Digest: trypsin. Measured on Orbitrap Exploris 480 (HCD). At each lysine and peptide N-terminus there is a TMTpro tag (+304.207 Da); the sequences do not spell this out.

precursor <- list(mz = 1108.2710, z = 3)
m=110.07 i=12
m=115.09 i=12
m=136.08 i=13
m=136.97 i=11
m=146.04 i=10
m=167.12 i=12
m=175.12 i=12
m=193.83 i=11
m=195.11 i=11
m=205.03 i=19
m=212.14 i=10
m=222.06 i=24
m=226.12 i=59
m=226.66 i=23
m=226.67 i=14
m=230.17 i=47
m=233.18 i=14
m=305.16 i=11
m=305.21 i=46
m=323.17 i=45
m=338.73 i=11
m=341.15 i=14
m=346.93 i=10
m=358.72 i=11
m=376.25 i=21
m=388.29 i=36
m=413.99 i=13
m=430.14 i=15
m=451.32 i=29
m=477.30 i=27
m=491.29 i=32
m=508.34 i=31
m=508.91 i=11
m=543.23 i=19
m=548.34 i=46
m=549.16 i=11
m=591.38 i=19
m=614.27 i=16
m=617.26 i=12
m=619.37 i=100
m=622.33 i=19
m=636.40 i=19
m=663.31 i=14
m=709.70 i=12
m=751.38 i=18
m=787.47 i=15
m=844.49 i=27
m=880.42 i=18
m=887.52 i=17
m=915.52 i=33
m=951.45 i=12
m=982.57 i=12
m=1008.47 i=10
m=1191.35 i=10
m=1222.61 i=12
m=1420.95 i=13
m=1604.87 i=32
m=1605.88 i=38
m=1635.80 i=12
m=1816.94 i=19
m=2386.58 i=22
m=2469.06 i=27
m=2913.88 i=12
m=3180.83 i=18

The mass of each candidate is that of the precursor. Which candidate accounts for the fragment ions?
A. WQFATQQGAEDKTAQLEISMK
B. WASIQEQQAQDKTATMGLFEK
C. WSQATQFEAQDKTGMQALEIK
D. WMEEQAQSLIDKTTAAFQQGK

D - WMEEQAQSLIDKTTAAFQQGK. The matched b and y ions number 2 for A, 2 for B, 2 for C and 10 for D.

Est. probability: 99%
Peak labels: 305.21 = intact tag, 451.32 = y1, 491.29 = b1, 508.34 = y2, 619.37 = y3-17, 622.33 = b2, 636.40 = y3, 751.38 = b3, 880.42 = b4, 982.57 = y6, 1008.47 = b5, 1635.80 = b11